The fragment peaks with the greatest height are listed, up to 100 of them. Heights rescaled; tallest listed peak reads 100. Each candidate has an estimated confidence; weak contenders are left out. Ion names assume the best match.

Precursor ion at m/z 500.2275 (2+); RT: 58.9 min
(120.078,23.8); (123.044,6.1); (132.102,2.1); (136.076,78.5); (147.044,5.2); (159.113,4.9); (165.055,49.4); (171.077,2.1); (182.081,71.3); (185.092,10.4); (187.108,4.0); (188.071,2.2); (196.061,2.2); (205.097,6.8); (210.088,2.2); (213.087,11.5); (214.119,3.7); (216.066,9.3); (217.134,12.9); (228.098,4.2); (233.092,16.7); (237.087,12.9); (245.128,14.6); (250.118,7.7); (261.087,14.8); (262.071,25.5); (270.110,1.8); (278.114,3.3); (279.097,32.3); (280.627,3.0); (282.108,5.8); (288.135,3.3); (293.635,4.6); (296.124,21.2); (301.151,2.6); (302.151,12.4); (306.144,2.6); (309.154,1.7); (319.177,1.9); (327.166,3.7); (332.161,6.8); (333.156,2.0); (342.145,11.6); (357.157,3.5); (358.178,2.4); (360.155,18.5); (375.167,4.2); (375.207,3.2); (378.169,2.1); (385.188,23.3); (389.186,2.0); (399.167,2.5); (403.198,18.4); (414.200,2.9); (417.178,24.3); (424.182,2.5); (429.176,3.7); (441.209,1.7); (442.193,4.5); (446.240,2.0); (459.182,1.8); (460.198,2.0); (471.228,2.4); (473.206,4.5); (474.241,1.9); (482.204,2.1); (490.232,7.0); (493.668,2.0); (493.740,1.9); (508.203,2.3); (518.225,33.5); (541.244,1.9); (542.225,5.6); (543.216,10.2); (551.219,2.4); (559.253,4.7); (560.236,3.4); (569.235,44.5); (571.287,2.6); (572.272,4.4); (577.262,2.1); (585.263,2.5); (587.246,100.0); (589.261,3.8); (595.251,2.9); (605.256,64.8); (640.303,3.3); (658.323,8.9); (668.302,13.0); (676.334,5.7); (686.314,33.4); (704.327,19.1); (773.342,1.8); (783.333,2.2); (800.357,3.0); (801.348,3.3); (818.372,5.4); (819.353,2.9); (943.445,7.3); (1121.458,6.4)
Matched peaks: 182.081 = y1 +Y | 296.124 = y2 +N | 640.303 = y6 | 213.087 = b2 +DP | 360.155 = b3 +F | 417.178 = b4 +G | 518.225 = b5 +T | 605.256 = b6 +S | 704.327 = b7 +V | 818.372 = b8 +N | 278.114 = y2-18 | 279.097 = y2-17 | 378.169 = y3-17 | 342.145 = b3-18 | 399.167 = b4-18 | 587.246 = b6-18 | 686.314 = b7-18 | 800.357 = b8-18 | 801.348 = b8-17 | 185.092 = a2 | 332.161 = a3 | 490.232 = a5 | 577.262 = a6 | 676.334 = a7 | 159.113 = internal SV-28 | 187.108 = internal SV | 205.097 = internal FG | 214.119 = internal VN | 217.134 = internal PF-28 | 245.128 = internal PF | 288.135 = internal FGT-18 | 301.151 = internal SVN | 302.151 = internal PFG | 306.144 = internal FGT | 403.198 = internal PFGT | 136.076 = Y immonium
Possible peptides:
* DPFGTSVNY (prob. 0.99)
Intensity explained: 61%
Protein match: tRNA (guanine(27)-N(2))-dimethyltransferase (TRMT1L, Q7Z2T5)
Position in protein: 373-381
Organism: Homo sapiens
Measured neutral mass: 998.440 Da
Residues the ladder does not order: D1-P2

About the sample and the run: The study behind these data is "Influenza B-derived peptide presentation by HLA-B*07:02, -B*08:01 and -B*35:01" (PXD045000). Derived from Homo sapiens. Recorded for this sample: strain: C1R.B*35:01; material: B-lymphoblastoid cells; genotype: transfected with HLA-B*35:01; treatment: uninfected; extract: HLA class I peptides immunopurified with W6/32 antibody; fraction: pool 6. No protease was added before measurement. The data come from Q Exactive.